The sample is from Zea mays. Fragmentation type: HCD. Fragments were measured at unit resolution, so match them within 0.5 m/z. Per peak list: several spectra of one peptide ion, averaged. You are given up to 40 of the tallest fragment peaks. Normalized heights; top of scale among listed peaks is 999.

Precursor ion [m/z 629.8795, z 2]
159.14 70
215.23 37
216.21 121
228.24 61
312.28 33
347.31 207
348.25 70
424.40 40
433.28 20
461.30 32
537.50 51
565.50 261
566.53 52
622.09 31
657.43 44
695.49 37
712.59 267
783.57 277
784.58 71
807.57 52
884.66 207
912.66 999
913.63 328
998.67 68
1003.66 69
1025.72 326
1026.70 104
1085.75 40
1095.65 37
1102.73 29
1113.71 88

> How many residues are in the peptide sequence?
Its length is 11 residues.

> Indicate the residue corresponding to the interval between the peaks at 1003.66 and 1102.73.
Subtraction gives 99.07, which matches the residue mass of valine (V) (99.07).

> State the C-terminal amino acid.
Lysine (K)

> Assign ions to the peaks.
y2-H2O (216.21), a2 (228.24), y3 (347.31), a4 (424.40), a5 (537.50), b5 (565.50), b5 13C (566.53), b6-NH3 (695.49), b6 (712.59), b7 (783.57), b7 13C (784.58), y7 (807.57), a8 (884.66), b8 (912.66), b8 13C (913.63), y9 (1003.66), b9 (1025.72), b9 13C (1026.70), y10-NH3 (1085.75), b10-NH3 (1095.65), y10 (1102.73)

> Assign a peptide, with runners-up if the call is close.
RVPVLFAELSK, 99%

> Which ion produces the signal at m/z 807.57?
m/z 807.57: y7, the last 7 residues (LFAELSK), charge 1+.

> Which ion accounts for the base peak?
The peak at m/z 912.66 belongs to b8, i.e. the first 8 residues (RVPVLFAE), charge 1+.

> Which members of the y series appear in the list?
y3, y7, y9 and y10.

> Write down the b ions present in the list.
b5, b6, b7, b8 and b9.